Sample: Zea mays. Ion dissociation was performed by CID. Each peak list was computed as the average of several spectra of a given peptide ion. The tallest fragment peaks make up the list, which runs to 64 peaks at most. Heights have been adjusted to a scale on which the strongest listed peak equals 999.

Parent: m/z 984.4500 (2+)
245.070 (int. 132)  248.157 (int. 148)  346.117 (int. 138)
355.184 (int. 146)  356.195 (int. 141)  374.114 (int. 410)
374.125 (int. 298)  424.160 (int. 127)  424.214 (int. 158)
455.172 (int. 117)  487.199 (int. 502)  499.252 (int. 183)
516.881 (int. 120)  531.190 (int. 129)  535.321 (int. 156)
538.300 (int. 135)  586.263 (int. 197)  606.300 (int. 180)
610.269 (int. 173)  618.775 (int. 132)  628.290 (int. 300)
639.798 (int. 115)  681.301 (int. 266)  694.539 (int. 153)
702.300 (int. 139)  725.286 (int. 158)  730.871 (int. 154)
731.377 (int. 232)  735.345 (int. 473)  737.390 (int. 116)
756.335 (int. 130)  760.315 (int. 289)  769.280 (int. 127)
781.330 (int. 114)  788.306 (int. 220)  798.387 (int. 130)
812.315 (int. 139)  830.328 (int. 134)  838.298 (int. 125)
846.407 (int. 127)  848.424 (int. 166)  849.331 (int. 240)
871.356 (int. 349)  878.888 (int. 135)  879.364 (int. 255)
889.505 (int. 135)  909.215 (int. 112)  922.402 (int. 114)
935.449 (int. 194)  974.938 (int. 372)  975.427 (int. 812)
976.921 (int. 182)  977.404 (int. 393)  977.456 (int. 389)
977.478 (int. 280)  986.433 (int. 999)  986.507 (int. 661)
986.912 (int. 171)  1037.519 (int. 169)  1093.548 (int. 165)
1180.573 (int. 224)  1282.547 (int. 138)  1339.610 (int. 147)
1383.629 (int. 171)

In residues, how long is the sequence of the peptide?
Peptide length = 18 residues.

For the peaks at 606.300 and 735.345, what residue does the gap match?
Peak-to-peak difference 129.045; matches glutamate (E), residue mass 129.043.

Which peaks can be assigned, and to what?
b2 245.070, y2 248.157, a3 346.117, b3 374.125, b4 487.199, b5 586.263, y5 606.300, y6 735.345, a7 760.315, b7 788.306, y7 848.424, y8 935.449, precursor-H2O^2+ 975.427, y10 1093.548, y11 1180.573

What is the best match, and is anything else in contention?
* DEELVDSSGTSIETEQTK: 0.99

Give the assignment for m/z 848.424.
Ion: y7. m/z: 848.424. Corresponds to the last 7 residues (IETEQTK), charge 1+.